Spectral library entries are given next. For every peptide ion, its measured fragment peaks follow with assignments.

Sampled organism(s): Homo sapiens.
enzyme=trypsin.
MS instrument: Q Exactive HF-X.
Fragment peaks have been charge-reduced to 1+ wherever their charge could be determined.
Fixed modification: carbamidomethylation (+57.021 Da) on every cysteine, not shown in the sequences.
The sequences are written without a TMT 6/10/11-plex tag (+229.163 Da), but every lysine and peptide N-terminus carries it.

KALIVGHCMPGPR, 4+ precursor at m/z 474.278
mz = 110.072, i = 93, assignment = imm(H)
mz = 120.081, i = 6
mz = 133.043, i = 19, assignment = imm(C(cam))
mz = 155.082, i = 5, assignment = int(PG)
mz = 167.093, i = 5
mz = 175.119, i = 10, assignment = y1
mz = 212.140, i = 5
mz = 216.081, i = 6
mz = 230.171, i = 22, assignment = tag ion
mz = 248.181, i = 5
mz = 255.146, i = 12, assignment = y2-NH3
mz = 269.162, i = 5
mz = 272.172, i = 4, assignment = y2
mz = 312.167, i = 8, assignment = y3-NH3
mz = 329.194, i = 7, assignment = y3
mz = 366.214, i = 3
mz = 376.277, i = 12
mz = 409.221, i = 20, assignment = y4-NH3
mz = 426.247, i = 59, assignment = y4
mz = 557.288, i = 14, assignment = y5
mz = 587.430, i = 5, assignment = b1
mz = 630.471, i = 4, assignment = a2
mz = 658.467, i = 16, assignment = b2
mz = 717.318, i = 19, assignment = y6
mz = 743.556, i = 20, assignment = a3
mz = 771.551, i = 68, assignment = b3
mz = 856.640, i = 18, assignment = a4
mz = 862.464, i = 4
mz = 884.636, i = 61, assignment = b4
mz = 947.659, i = 42
mz = 956.712, i = 4
mz = 983.704, i = 37, assignment = b5
mz = 1040.726, i = 100, assignment = b6
mz = 1149.790, i = 26, assignment = a7
mz = 1177.786, i = 12, assignment = b7
mz = 1194.812, i = 10
mz = 1247.810, i = 10
mz = 1264.729, i = 5
mz = 1309.822, i = 7
mz = 1421.854, i = 17
Chance of being right: 0.99

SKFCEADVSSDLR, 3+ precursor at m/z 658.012
mz = 101.071, i = 5
mz = 110.072, i = 5
mz = 156.114, i = 5
mz = 158.093, i = 7, assignment = y1-NH3
mz = 159.092, i = 28
mz = 173.150, i = 5
mz = 175.119, i = 29, assignment = y1
mz = 230.171, i = 51, assignment = tag ion
mz = 271.177, i = 7, assignment = y2-NH3
mz = 288.204, i = 100, assignment = y2
mz = 376.277, i = 5
mz = 473.257, i = 5
mz = 532.379, i = 20
mz = 560.290, i = 4
mz = 617.311, i = 7
mz = 676.365, i = 10, assignment = y6
mz = 690.363, i = 8
mz = 700.349, i = 7
mz = 718.358, i = 19
mz = 793.535, i = 4, assignment = a3
mz = 905.441, i = 4
mz = 953.567, i = 5, assignment = a4
mz = 981.562, i = 4, assignment = b4
mz = 1082.609, i = 8, assignment = a5
mz = 1110.605, i = 15, assignment = b5
mz = 1141.547, i = 10
mz = 1181.643, i = 6, assignment = b6
mz = 1251.758, i = 21
mz = 1296.669, i = 70, assignment = b7
mz = 1320.776, i = 5
mz = 1395.739, i = 8, assignment = b8
mz = 1484.839, i = 5
mz = 1529.710, i = 5
mz = 1593.879, i = 6
mz = 1616.946, i = 8
mz = 1685.834, i = 19
mz = 1814.901, i = 8
mz = 1816.906, i = 19
mz = 1972.223, i = 6
mz = 1973.027, i = 20
Chance of being right: 0.99

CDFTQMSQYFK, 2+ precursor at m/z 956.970
mz = 110.071, i = 33
mz = 120.081, i = 18, assignment = imm(F)
mz = 133.043, i = 7, assignment = imm(C(cam))
mz = 136.076, i = 20, assignment = imm(Y)
mz = 159.092, i = 28
mz = 173.150, i = 8
mz = 175.119, i = 7
mz = 186.153, i = 7
mz = 188.160, i = 7
mz = 223.156, i = 6
mz = 230.171, i = 100, assignment = tag ion
mz = 248.181, i = 6
mz = 255.146, i = 10
mz = 324.131, i = 7
mz = 343.255, i = 11
mz = 362.207, i = 13, assignment = a1
mz = 376.277, i = 35, assignment = y1
mz = 390.202, i = 13, assignment = b1
mz = 505.229, i = 45, assignment = b2
mz = 523.346, i = 20, assignment = y2
mz = 652.298, i = 12, assignment = b3
mz = 753.346, i = 11, assignment = b4
mz = 881.405, i = 18, assignment = b5
mz = 890.460, i = 10
mz = 900.630, i = 11
mz = 1003.545, i = 7
mz = 1012.446, i = 8, assignment = b6
mz = 1096.752, i = 7
mz = 1099.479, i = 6, assignment = b7
mz = 1227.535, i = 6, assignment = b8
mz = 1369.851, i = 11
mz = 1456.883, i = 9
mz = 1530.938, i = 6
mz = 1540.922, i = 12
mz = 1558.932, i = 18
mz = 1694.001, i = 7
mz = 1721.999, i = 10
mz = 1757.815, i = 9
mz = 1869.063, i = 6
mz = 1913.939, i = 25
Chance of being right: 0.99

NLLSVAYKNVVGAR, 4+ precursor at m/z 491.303
mz = 102.055, i = 15
mz = 110.071, i = 14
mz = 136.076, i = 31, assignment = imm(Y)
mz = 158.093, i = 11, assignment = y1-NH3
mz = 159.113, i = 13
mz = 175.119, i = 24, assignment = y1
mz = 230.171, i = 73, assignment = tag ion
mz = 286.152, i = 11, assignment = y3-NH3
mz = 303.178, i = 16, assignment = y3
mz = 316.219, i = 8, assignment = a1
mz = 343.255, i = 12
mz = 344.214, i = 72, assignment = b1
mz = 376.277, i = 44
mz = 386.261, i = 7
mz = 402.247, i = 37, assignment = y4
mz = 429.303, i = 30, assignment = a2
mz = 456.339, i = 22
mz = 457.299, i = 100, assignment = b2
mz = 474.297, i = 14
mz = 513.336, i = 36
mz = 569.424, i = 16
mz = 570.383, i = 33, assignment = b3
mz = 587.380, i = 11
mz = 592.367, i = 9, assignment = int(AYK)
mz = 615.359, i = 13, assignment = y6
mz = 619.363, i = 18
mz = 635.372, i = 7, assignment = int(YKN)
mz = 639.405, i = 51, assignment = b4-H2O
mz = 644.377, i = 10
mz = 657.415, i = 47, assignment = b4
mz = 698.467, i = 11
mz = 716.423, i = 27
mz = 738.474, i = 8, assignment = b5-H2O
mz = 755.488, i = 36
mz = 973.620, i = 12
mz = 1050.596, i = 9
mz = 1135.682, i = 37, assignment = y8
mz = 1206.719, i = 58, assignment = y9
mz = 1306.790, i = 11
mz = 1392.820, i = 31, assignment = y11
Chance of being right: 0.99

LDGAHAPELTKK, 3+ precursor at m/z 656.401
mz = 110.072, i = 24, assignment = imm(H)
mz = 120.081, i = 21
mz = 136.076, i = 52
mz = 155.082, i = 18
mz = 155.126, i = 7
mz = 173.150, i = 9
mz = 175.120, i = 25
mz = 212.104, i = 23
mz = 230.171, i = 100, assignment = tag ion
mz = 242.114, i = 8
mz = 347.172, i = 14
mz = 367.230, i = 11
mz = 376.277, i = 19, assignment = y1
mz = 457.298, i = 15
mz = 458.282, i = 13, assignment = b2
mz = 512.248, i = 8
mz = 556.367, i = 19
mz = 568.306, i = 14
mz = 569.270, i = 27
mz = 586.343, i = 22, assignment = b4
mz = 666.323, i = 81
mz = 695.406, i = 10, assignment = a5
mz = 715.375, i = 10
mz = 723.401, i = 26, assignment = b5
mz = 794.439, i = 10, assignment = b6
mz = 943.431, i = 12
mz = 947.671, i = 8, assignment = y4
mz = 1017.642, i = 15
mz = 1173.764, i = 53, assignment = y6
mz = 1244.802, i = 11, assignment = y7
mz = 1373.737, i = 15
mz = 1401.727, i = 9
mz = 1557.818, i = 22
mz = 1567.803, i = 8
mz = 1585.813, i = 14
mz = 1648.951, i = 12
mz = 1768.915, i = 7
mz = 1796.909, i = 7
mz = 1811.069, i = 47
mz = 1968.195, i = 73
Chance of being right: 0.99

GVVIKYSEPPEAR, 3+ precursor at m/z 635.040
mz = 101.071, i = 7
mz = 102.055, i = 9, assignment = imm(E)
mz = 110.072, i = 28
mz = 112.087, i = 6, assignment = imm(R-NH3)
mz = 120.081, i = 11
mz = 136.076, i = 13, assignment = imm(Y)
mz = 158.093, i = 11, assignment = y1-NH3
mz = 173.150, i = 9
mz = 175.120, i = 48, assignment = y1
mz = 188.160, i = 7
mz = 230.171, i = 100, assignment = tag ion
mz = 246.157, i = 44, assignment = y2
mz = 248.182, i = 11
mz = 287.196, i = 11, assignment = b1
mz = 324.157, i = 7, assignment = int(EPP)
mz = 358.266, i = 8, assignment = a2
mz = 376.277, i = 33
mz = 386.261, i = 18, assignment = b2
mz = 433.298, i = 20
mz = 473.330, i = 13
mz = 478.340, i = 6, assignment = b5^2
mz = 485.330, i = 17, assignment = b3
mz = 552.280, i = 8, assignment = y5-NH3
mz = 569.306, i = 48, assignment = y5
mz = 598.414, i = 8, assignment = b4
mz = 633.415, i = 14
mz = 693.382, i = 7
mz = 844.523, i = 10
mz = 956.677, i = 9
mz = 1091.756, i = 11
mz = 1118.738, i = 11, assignment = b6
mz = 1169.771, i = 15
mz = 1181.772, i = 17
mz = 1205.770, i = 19, assignment = b7
mz = 1307.821, i = 21
mz = 1334.813, i = 39, assignment = b8
mz = 1432.869, i = 7
mz = 1745.988, i = 16
mz = 1747.996, i = 40
mz = 1904.115, i = 73
Chance of being right: 0.99